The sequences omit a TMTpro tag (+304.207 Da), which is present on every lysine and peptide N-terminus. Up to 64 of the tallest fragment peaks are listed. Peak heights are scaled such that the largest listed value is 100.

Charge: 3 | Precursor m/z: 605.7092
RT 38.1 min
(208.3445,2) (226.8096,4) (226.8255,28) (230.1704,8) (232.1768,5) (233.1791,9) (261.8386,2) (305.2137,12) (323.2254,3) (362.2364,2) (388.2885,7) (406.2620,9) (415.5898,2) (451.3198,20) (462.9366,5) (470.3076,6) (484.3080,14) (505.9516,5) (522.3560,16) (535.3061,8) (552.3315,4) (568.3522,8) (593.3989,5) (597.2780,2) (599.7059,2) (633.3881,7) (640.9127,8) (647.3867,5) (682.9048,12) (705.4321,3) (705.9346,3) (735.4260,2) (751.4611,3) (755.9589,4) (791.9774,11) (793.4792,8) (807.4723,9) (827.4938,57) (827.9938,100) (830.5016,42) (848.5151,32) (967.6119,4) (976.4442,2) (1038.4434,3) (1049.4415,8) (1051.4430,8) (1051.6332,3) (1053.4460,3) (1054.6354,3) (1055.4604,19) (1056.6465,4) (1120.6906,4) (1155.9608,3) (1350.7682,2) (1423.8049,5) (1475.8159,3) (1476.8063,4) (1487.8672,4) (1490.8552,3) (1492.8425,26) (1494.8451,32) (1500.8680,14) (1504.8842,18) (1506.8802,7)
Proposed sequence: TEKPTQAK - 99%
Modified residues: only the fixed ones
Formula: C62[13C]21H142N14[15N]6O23
Monoisotopic mass: 1814.1083 Da
Share of listed intensity explained: 30%
Bond coverage: 6 of 7
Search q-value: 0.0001
Source protein: Protein glutaminase domain-containing protein (Bd2842, Q6MJD7)
Taxon: Bdellovibrio bacteriovorus
Measured neutral mass: 1814.106 Da
Residues the ladder does not order: T5-Q6
Labelled peaks: y(1) = 451.3198, y(2) = 522.3560, y(4) = 751.4611, y(5) = 848.5151, y(6) 2+ = 640.9127, y(7) 2+ = 705.4321, b(1) = 406.2620, b(2) = 535.3061, b(3) = 967.6119, b(3) 2+ = 484.3080, b(6) 2+ = 647.3867, b(7) 2+ = 682.9048, y(3)-NH3 = 633.3881, y(5)-H2O = 830.5016, precursor-H2O 3+ = 599.7059, whole tag = 305.2137, y(7) 2+ isotope = 705.9346

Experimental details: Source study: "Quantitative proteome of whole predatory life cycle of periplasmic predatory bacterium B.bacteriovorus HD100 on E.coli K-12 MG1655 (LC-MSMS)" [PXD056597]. Species: Bdellovibrio bacteriovorus HD100. Recorded for this sample: strain: HD100 and K-12 MG1655; material: cell pellet; genotype: wild type; medium: Ca/HEPES buffer. Enzymatic digestion was performed using trypsin. The instrument was Orbitrap Fusion Lumos.